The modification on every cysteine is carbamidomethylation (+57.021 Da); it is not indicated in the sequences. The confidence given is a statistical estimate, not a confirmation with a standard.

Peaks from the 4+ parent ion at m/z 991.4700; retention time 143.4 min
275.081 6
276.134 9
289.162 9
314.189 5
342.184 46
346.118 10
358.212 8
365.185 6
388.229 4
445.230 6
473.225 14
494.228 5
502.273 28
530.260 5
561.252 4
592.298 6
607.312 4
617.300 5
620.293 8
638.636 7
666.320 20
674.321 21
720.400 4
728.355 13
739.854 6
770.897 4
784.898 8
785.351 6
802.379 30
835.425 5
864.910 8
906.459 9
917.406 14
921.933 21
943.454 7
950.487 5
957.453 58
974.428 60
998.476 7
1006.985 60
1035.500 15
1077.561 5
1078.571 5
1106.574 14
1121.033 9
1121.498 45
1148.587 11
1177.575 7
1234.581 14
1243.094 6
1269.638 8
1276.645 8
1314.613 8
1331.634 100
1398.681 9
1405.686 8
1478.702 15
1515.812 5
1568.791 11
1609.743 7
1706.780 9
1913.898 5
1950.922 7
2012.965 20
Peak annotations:
y2 +NR 289.162
y3 +V 388.229
y4 +N 502.273
y5 +D 617.300
y6 +G 674.321
y7 +Q 802.379
y8 +D 917.406
y9 +G 974.428
y10 +F 1121.498
y10++ 561.252
y11 +L 1234.581
y12 +P 1331.634
y12++ 666.320
y13 +F 1478.702
y13++ 739.854
y14 +M 1609.743
y17 +PML 1950.922
b9 950.487
b11 +GV 1106.574
b12 +Y 1269.638
b13 +E 1398.681
b14++ +G 728.355
b15 +I 1568.791
b15++ 784.898
b16++ +C 864.910
b17++ +N 921.933
b18 +A 1913.898
b18++ 957.453
b18+++ 638.636
b19 +V 2012.965
b19++ 1006.985
b21++ +PM 1121.033
b22++ +L 1177.575
b23++ +M 1243.094
y7-NH3 785.351
y12-NH3 1314.613
b19-NH3++ 998.476
CN internal 275.081
PML internal 342.184
CNA internal 346.118
FPL internal 358.212
PMLM internal 473.225
PLFGD internal 530.260
PMLMF internal 620.293
Match: VFITHGGTHGVYEGICNAVPMLMFPLFGDQGDNVNR (prob. 0.90)
Mods: only the fixed ones; Formula: C176H264N48O51S3; Calculated monoisotopic mass: 3961.8702 Da; Explained intensity: 85%; Bonds covered: 24 of 35; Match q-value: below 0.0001

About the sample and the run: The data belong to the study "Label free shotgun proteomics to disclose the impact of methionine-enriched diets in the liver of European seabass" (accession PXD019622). Organism: Dicentrarchus labrax. Sample details: material: liver; time: 85 days of feeding. Digestion protease: trypsin. Measurements were performed with Q Exactive as the instrument.